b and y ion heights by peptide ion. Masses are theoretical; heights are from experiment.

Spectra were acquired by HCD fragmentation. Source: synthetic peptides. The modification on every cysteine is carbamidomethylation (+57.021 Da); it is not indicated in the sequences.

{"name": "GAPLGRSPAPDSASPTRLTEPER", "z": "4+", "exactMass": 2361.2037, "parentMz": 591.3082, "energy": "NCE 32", "mz": [129.066,175.119,226.119,339.203,368.709,401.214,404.227,519.262,549.799,552.325,575.292,593.315,628.833,631.305,639.357,656.336,672.349,675.343,713.038,729.863,736.410,744.389,745.389,778.389,807.447,813.908,862.434,905.950], "I": [0.07,0.15,0.16,0.02,0.09,0.15,0.06,0.61,0.19,0.02,0.01,0.22,0.18,0.02,0.05,0.04,0.75,1.00,0.54,0.48,0.11,0.03,0.30,0.70,0.32,0.04,0.03,0.02], "ann": ["b2","y1","b3","b4","b8++","y3","b9++","y14+++","y9++","b6","y16+++","y10++","y11++","y5","b7","y18+++","y12++","y19+++","y20+++","y13++","b8","y6","y21+++","y14++","b9","y15++","y16++","y17++"]}

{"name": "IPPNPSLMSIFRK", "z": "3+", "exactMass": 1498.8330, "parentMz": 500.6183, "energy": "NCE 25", "mz": [147.113,211.144,282.187,325.703,391.223,422.240,447.765,450.282,539.807,563.366,596.829,606.325,645.355,650.398,693.882,719.409,781.439,850.449,894.523,937.481,981.555,1078.608], "I": [0.01,0.13,0.01,0.02,0.02,0.01,0.01,0.04,0.08,0.02,0.04,0.05,1.00,0.08,0.31,0.03,0.04,0.01,0.01,0.01,0.01,0.07], "ann": ["y1","b2","y4++","y5++","y6++","b4","y7++","y3","y9++","y4","y10++","b6","y11++","y5","y12++","b7","y6","b8","y7","b9","y8","y9"]}

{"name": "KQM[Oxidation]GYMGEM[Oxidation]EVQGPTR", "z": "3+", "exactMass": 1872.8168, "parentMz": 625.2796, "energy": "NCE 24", "mz": [175.119,329.188,373.219,404.196,430.241,467.227,471.196,531.748,544.714,558.299,560.259,609.235,624.281,657.368,658.770,722.799,755.321,786.410,812.343,933.446,941.386,1088.421,1217.464], "I": [0.11,0.08,0.10,0.05,0.72,0.18,0.09,0.06,0.20,1.00,0.05,0.41,0.29,0.32,0.20,0.16,0.22,0.31,0.19,0.11,0.22,0.05,0.15], "ann": ["y1","y6++","y3","b3","y4","y8++","b8++","y9++","b9++","y5","y10++","b10++","b5","y6","b11++","b12++","b6","y7","b7","y8","b8","b9","b10"]}

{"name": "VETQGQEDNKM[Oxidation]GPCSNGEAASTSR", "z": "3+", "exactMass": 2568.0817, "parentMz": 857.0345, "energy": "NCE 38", "mz": [175.119,229.118,262.151,330.166,363.199,450.231,515.246,521.268,592.305,618.767,638.777,647.278,721.348,778.369,841.865,892.412,899.378,963.899,979.444,1056.439,1139.475,1236.527,1293.549,1440.584], "I": [0.17,1.00,0.15,0.15,0.14,0.36,0.05,0.44,0.75,0.09,0.06,0.06,0.15,0.69,0.10,0.40,0.05,0.05,0.51,0.16,0.28,0.38,0.88,0.12], "ann": ["y1","b2","y2","b3","y3","y4","b5","y5","y6","y12++","b11++","y13++","y7","y8","y16++","y9","y17++","y18++","y10","y20++","y11","y12","y13","y14"]}

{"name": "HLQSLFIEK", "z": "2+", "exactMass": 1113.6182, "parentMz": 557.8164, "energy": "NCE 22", "mz": [147.113,251.150,276.155,379.209,389.239,420.242,489.287,536.308,579.325,726.393,736.424,839.477,864.483,968.520,977.567], "I": [0.14,0.79,0.16,0.04,0.04,0.04,0.04,0.05,0.06,0.18,0.17,0.19,1.00,0.27,0.45], "ann": ["y1","b2","y2","b3","y3","b7++","y8++","y4","b5","b6","y6","b7","y7","b8","y8"]}

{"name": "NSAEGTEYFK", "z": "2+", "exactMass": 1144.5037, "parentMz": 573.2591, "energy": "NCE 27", "mz": [147.113,202.082,273.119,294.181,344.171,402.162,437.203,457.245,459.183,472.722,516.238,560.231,586.287,687.335,689.274,744.356,852.337,873.399,944.436,1031.468], "I": [0.13,0.89,0.36,0.18,0.01,0.12,0.02,0.18,0.01,0.03,0.05,0.01,0.10,0.12,0.01,0.95,0.01,0.99,1.00,0.14], "ann": ["y1","b2","b3","y2","y5++","b4","y7++","y3","b5","y8++","y9++","b6","y4","y5","b7","y6","b8","y7","y8","y9"]}